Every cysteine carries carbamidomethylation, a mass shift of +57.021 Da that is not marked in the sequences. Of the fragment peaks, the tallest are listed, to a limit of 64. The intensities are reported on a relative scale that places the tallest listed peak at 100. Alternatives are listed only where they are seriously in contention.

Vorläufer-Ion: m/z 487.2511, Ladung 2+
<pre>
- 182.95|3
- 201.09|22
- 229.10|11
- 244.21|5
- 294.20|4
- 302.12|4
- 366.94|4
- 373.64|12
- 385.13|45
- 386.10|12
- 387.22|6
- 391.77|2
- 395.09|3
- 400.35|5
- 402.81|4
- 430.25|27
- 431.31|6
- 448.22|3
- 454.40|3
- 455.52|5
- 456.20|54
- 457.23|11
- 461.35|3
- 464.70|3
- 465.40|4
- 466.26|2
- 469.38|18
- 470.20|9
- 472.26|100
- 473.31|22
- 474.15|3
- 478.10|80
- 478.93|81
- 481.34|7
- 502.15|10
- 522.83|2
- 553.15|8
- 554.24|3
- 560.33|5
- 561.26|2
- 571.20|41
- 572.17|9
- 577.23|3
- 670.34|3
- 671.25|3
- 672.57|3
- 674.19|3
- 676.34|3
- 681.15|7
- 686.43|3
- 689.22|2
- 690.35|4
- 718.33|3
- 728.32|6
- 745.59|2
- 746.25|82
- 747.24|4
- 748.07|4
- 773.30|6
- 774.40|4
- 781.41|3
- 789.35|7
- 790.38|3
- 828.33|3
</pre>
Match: EASDVSPLR
Match confidence: near certain, 99%
Could also be: n/a
Mods: none | Elemental formula: C40H68N12O16 | Calculated monoisotopic mass: 972.4876 Da | Error: +0.0 ppm | Matched intensity: 44% | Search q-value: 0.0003 | Protein match: Glucose-methanol-choline oxidoreductase N-terminal domain-containing protein (KP509_10G018600, A0A8T2TWN7) | Species: Ceratopteris richardii | Residues whose order the peaks leave open: E1-A2, S3-D4, P7-R9
Labelled peaks: 472.26 [y4] | 478.10 [precursor-18^2] | 385.13 [y3] | 571.20 [y5] | 473.31 [y4 13C] | 201.09 [b2] | 386.10 [y3 13C] | 502.15 [b5] | 572.17 [y5 13C] | 553.15 [y5-18] | 773.30 [y7] | 182.95 [b2-18]

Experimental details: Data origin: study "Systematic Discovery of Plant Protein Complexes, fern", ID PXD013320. Taxon: Ceratopteris richardii. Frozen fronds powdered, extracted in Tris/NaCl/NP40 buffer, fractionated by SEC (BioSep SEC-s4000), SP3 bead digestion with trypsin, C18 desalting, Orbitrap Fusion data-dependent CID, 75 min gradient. Conditions of this sample: run type: fraction series; material: frond extract; extract: native extract, size exclusion chromatography. The digest was prepared with trypsin. MS used: Orbitrap Fusion. Expect fragment mass errors of up to 0.5 m/z.